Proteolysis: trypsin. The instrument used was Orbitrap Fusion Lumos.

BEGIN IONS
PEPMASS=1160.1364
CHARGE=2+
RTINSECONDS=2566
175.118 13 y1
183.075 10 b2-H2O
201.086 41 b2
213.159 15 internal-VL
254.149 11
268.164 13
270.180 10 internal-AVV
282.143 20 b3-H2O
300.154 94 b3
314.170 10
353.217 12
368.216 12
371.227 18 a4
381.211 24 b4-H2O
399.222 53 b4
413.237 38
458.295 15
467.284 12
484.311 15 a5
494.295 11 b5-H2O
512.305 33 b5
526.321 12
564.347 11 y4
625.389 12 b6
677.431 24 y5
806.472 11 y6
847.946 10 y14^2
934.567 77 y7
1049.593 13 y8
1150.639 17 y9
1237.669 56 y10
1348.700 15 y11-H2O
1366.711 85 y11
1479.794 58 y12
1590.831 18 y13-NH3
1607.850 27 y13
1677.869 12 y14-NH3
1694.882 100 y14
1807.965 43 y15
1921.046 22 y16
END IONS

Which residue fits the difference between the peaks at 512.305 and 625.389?
The step is 113.084; leucine or isoleucine (L/I) has residue mass 113.084 and matches it.

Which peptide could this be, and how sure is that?
EAVVLLSQIESTDKELYLLR
Conf.: 99%

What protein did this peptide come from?
Sensor of ECF-type sigma factor (Fjoh_4777, A5FAJ7), residues 92 to 111.

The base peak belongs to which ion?
Identity of m/z 1694.882: y14 - the last 14 residues (SQIESTDKELYLLR), charge 1+.

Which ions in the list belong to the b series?
b2, b3, b4, b5 and b6.